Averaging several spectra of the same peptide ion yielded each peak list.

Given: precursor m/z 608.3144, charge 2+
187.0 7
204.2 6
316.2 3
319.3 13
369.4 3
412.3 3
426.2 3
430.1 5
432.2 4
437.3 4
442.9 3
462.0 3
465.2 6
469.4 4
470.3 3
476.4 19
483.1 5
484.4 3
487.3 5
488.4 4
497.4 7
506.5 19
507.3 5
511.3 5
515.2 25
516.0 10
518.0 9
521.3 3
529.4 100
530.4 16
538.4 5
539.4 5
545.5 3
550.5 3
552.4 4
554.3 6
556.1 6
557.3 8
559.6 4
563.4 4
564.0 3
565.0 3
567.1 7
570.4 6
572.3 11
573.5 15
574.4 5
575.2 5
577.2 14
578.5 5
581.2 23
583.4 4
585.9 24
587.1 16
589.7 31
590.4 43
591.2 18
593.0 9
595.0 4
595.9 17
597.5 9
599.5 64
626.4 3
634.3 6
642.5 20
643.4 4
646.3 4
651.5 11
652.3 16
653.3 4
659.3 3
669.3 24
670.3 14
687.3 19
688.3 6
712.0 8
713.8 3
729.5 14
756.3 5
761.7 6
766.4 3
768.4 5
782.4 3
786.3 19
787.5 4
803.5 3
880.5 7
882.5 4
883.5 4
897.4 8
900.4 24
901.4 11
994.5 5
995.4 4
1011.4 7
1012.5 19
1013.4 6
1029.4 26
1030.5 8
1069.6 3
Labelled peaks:
y(2): 204.2
b(3): 316.2
y(3): 319.3
b(4)-H2O: 412.3
b(4): 430.1
y(4): 432.2
b(5): 487.3
y(5)-H2O: 511.3
y(10)^2: 515.2
y(5): 529.4
y(5)+i: 530.4
b(6)-NH3: 557.3
precursor-H2O^2: 599.5
y(6): 642.5
y(6)+i: 643.4
b(7)-H2O: 669.3
b(7): 687.3
b(7)+i: 688.3
y(7): 729.5
b(8)-H2O: 766.4
y(8)-H2O: 768.4
y(8): 786.3
b(9)-NH3: 880.5
y(9)-H2O: 882.5
b(9): 897.4
y(9): 900.4
y(9)+i: 901.4
b(10)-H2O: 994.5
y(10)-H2O: 1011.4
b(10): 1012.5
b(10)+i: 1013.4
y(10): 1029.4
y(10)+i: 1030.5
b(11): 1069.6
Peptide matches:
1) SVENGSLPIDGK	0.99
Modified residues: none
Chemical formula: C51H86N14O20
Calculated mass: 1214.6143 Da
Protein's organism: Schizosaccharomyces pombe
Residues the ladder does not order: S1-V2

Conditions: organism=Schizosaccharomyces pombe. Fragmented using CID. Expect fragment mass errors of up to 0.5 m/z.